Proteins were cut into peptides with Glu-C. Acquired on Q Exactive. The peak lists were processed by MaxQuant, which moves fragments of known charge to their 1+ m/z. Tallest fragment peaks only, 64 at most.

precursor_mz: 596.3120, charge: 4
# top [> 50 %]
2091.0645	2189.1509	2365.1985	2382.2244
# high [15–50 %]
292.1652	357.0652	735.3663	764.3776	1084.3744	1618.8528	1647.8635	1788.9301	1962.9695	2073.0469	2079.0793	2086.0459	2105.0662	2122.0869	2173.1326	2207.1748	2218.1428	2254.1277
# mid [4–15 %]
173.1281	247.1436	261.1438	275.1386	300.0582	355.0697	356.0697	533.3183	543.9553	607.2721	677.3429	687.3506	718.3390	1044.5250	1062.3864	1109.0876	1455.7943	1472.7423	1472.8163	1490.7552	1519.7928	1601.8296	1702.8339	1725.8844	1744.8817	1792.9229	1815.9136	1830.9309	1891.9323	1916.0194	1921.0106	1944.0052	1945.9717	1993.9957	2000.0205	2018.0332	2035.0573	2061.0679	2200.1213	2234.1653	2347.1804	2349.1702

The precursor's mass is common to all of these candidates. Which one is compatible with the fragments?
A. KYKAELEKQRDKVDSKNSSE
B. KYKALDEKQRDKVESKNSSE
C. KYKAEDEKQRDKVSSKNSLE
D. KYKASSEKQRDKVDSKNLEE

C
Number of matched b and y ions: 6 for A, 6 for B, 16 for C and 5 for D.

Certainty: 0.99
Fragment ions: p = 2382.2244; y18 = 2091.0645; y19 = 2254.1277; b18-NH3 = 2105.0662; y17 = 1962.9695; b6 = 735.3663; y14 = 1647.8635; y7 = 764.3776; y18-H2O = 2073.0469; b18 = 2122.0869; b19-NH3 = 2218.1428; b13 = 1618.8528; b2 = 292.1652; b17 = 2035.0573; b17-NH3 = 2018.0332; b12 = 1519.7928; b16 = 1921.0106; b13-NH3 = 1601.8296; y2 = 261.1438; b19-H2O²⁺ = 1109.0876; y15-H2O = 1744.8817; b2-NH3 = 275.1386; y6 = 677.3429; y16 = 1891.9323; b6-NH3 = 718.3390; b15 = 1792.9229